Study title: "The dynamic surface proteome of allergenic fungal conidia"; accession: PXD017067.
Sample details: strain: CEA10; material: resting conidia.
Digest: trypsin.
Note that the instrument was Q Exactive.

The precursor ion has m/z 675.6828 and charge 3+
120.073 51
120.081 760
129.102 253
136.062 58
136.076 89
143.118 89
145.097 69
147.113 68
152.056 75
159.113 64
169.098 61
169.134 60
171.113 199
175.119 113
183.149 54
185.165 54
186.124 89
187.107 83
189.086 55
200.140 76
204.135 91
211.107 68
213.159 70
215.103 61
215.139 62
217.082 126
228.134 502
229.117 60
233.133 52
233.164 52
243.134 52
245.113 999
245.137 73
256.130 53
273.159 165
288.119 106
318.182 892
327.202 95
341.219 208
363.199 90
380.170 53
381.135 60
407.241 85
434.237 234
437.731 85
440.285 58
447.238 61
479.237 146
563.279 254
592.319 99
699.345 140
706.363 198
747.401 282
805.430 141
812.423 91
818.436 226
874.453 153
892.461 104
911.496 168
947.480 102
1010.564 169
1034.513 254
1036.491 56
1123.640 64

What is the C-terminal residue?
R (arginine).

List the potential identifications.
GGAHGVINVSVSEAAIEASTR (0.99)

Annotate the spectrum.
175.119 is y1+ | 288.119 is int SEA | 327.202 is int VIN | 363.199 is y3+ | 380.170 is b5+ | 407.241 is int HGVI | 434.237 is y4+ | 437.731 is b10-H2O++ | 479.237 is b6+ | 563.279 is y5+ | 592.319 is b7+ | 706.363 is b8+ | 747.401 is y7+ | 805.430 is b9+ | 818.436 is y8+ | 874.453 is b10-H2O+ | 892.461 is b10+ | 947.480 is y9+ | 1034.513 is y10+

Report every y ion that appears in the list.
y1, y3, y4, y5, y7, y8, y9 and y10.

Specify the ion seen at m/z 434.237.
m/z 434.237 corresponds to y4+, i.e. the last 4 residues (ASTR), charge 1+.

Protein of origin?
Alcohol dehydrogenase 1 (ADH1, P00330, Saccharomyces cerevisiae), residues 238 to 258.

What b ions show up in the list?
b5, b6, b7, b8, b9 and b10.